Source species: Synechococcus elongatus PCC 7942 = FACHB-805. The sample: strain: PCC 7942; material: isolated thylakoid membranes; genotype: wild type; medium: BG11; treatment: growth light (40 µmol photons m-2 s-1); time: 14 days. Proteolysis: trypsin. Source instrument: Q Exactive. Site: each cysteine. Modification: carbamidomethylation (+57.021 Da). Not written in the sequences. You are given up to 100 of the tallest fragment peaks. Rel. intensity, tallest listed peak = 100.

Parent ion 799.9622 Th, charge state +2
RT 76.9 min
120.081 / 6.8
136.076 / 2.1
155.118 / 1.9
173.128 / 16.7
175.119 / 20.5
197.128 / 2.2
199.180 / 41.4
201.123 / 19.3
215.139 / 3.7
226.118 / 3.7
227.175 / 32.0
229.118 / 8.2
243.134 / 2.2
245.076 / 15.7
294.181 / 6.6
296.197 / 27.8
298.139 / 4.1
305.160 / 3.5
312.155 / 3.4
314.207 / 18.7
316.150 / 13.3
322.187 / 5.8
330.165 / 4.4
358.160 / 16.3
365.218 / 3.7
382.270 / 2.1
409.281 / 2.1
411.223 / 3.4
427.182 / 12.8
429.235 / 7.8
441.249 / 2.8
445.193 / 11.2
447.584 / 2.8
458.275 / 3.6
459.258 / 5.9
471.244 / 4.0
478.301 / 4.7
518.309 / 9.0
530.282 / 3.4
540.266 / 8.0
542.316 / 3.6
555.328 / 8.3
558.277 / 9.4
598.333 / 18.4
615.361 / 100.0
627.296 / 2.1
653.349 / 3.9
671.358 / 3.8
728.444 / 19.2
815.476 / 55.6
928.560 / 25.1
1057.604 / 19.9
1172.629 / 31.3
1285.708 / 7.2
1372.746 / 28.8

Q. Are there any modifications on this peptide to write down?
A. No modification to report.

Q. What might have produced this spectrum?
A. ILSLDELSLPPVFR (confidence 99%)

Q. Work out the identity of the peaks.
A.
immonium F: 120.081
internal-LS-28: 173.128
y1: 175.119
internal-PV: 197.128
a2: 199.180
internal-LS: 201.123
internal-EL-28: 215.139
b2: 227.175
internal-LD: 229.118
internal-EL: 243.134
internal-DE: 245.076
internal-PPV: 294.181
b3-18: 296.197
internal-SLD-18: 298.139
y2-17: 305.160
internal-ELS-18: 312.155
b3: 314.207
internal-SLD: 316.150
y2: 322.187
internal-ELS: 330.165
internal-LDE: 358.160
b4-18: 409.281
internal-LSLD: 429.235
internal-PPVF: 441.249
internal-SLDE: 445.193
internal-LDEL: 471.244
y4: 518.309
b5: 542.316
y5-17: 598.333
y5: 615.361
b6-18: 653.349
b6: 671.358
y6: 728.444
y7: 815.476
y8: 928.560
y9: 1057.604
y10: 1172.629
y11: 1285.708
y12: 1372.746

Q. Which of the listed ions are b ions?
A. b2, b3, b5 and b6.

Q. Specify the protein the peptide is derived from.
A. Twitching motility protein (Synpcc7942_2349, Q31KP0), residues 148 to 161.

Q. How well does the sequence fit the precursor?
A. The mass error is +1.2 ppm, as the calculated m/z is 799.9612.

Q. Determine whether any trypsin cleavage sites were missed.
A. Missed cleavages: none.